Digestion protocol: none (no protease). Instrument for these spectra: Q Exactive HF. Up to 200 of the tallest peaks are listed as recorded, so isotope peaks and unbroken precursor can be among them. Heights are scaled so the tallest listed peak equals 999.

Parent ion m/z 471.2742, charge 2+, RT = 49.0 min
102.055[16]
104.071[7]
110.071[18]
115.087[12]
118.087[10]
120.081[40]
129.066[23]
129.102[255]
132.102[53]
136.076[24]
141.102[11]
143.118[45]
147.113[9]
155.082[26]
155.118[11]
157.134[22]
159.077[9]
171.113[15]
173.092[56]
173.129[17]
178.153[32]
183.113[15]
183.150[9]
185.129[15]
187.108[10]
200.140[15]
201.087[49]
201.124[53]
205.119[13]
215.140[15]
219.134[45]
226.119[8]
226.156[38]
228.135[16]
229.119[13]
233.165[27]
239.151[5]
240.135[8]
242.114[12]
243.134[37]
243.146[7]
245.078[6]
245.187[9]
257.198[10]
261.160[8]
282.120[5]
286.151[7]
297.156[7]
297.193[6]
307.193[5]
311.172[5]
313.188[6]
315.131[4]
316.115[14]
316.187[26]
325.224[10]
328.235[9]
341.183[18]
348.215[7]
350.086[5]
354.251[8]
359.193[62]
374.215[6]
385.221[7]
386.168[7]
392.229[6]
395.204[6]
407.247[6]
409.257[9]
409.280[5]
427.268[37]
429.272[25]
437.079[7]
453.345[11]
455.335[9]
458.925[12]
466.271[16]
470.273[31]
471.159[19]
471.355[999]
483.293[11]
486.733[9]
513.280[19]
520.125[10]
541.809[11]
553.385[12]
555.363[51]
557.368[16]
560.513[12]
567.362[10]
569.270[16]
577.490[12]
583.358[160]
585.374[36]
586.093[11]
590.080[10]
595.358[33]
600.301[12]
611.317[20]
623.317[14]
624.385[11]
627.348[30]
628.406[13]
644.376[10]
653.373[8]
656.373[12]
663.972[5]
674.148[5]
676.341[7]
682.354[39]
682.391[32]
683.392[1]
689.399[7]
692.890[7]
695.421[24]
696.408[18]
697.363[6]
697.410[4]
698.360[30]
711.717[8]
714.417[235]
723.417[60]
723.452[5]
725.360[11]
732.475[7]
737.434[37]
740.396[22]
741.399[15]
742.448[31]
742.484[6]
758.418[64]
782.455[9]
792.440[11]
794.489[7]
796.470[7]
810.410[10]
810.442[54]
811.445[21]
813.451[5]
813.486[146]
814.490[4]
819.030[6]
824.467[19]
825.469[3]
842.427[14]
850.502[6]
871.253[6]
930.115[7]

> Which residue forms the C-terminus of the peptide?
Residue: leucine or isoleucine (L/I).

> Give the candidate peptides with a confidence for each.
GAVERPLSL
Reliability: confident

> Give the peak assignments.
y1 at 132.102 | y2 at 219.134 | y4 at 429.272 | y5 at 585.374 | y6 at 714.417 | y7 at 813.486 | y7^2 at 407.247 | b2 at 129.066 | b3 at 228.135 | b5 at 513.280 | b7 at 723.417 | b8 at 810.442 | y2-18 at 201.124 | y5-18 at 567.362 | y6-18 at 696.408 | b6-17^2 at 297.156 | b8-18 at 792.440 | a3 at 200.140 | a7 at 695.421 | a8 at 782.455 | int VER at 385.221 | imm(E) at 102.055 | y6-18 M+1 at 697.410 | b8 M+1 at 811.445 | y7 M+1 at 814.490

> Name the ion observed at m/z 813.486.
m/z 813.486 = y7; the last 7 residues (VERPLSL), charge 1+.

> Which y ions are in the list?
y1, y2, y4, y5, y6 and y7.

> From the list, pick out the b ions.
b2, b3, b5, b7 and b8.